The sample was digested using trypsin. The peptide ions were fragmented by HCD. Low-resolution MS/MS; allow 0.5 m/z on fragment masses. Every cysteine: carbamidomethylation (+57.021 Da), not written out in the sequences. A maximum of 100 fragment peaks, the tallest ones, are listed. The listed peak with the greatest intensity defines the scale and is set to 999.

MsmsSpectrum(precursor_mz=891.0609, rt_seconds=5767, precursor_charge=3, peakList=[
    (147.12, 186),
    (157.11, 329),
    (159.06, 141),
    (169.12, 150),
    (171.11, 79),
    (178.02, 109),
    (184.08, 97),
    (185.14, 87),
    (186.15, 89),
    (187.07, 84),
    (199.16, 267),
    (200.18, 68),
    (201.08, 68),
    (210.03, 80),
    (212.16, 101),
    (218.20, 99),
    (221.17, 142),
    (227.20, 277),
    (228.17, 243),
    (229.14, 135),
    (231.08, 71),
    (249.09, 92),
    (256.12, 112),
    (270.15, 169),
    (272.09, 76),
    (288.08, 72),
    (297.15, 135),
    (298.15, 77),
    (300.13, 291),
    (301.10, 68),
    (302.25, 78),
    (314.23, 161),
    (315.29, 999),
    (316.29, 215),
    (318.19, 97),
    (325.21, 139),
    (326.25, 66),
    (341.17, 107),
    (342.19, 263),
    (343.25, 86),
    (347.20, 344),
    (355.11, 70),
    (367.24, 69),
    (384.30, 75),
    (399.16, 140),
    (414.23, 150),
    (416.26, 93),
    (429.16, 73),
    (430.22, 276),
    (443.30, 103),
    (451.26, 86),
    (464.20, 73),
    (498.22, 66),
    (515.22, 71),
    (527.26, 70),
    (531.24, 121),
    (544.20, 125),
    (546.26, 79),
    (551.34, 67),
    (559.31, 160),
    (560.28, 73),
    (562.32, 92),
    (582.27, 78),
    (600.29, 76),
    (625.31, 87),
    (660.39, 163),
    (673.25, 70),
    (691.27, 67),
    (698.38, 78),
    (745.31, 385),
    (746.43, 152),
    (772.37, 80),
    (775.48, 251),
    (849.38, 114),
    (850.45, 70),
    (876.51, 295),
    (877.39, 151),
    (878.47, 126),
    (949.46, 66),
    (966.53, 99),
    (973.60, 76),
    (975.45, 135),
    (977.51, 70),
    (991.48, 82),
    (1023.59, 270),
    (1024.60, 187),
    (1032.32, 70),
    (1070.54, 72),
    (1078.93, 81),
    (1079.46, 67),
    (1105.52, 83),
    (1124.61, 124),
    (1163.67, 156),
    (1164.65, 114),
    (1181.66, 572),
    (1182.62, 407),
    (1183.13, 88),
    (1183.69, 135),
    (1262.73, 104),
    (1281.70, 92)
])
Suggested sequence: (carb)-LLNNWDVCADM(ox)VGTFTDTEDPAK
ID confidence: high, 85%
Modified residues: carbamylation on the N-terminus and oxidation on M11; Molecular formula: C113H171N29O42S2; Monoisotopic mass: 2670.1578 Da; Precursor mass error: +1.2 ppm; Measured neutral mass: 2670.161 Da; Residues the ladder does not order: W5-V12
Annotated peaks: 147.12: y1, 157.11: b1, 159.06: immonium W, 218.20: y2, 270.15: b2, 315.29: y3, 367.24: b3-NH3, 384.30: b3, 430.22: y4, 498.22: b4, 559.31: y5, 560.28: y5 iso1, 660.39: y6, 775.48: y7, 876.51: y8, 877.39: y8 iso1, 1023.59: y9, 1024.60: y9 iso1, 1124.61: y10, 1181.66: y11, 1182.62: y11 iso1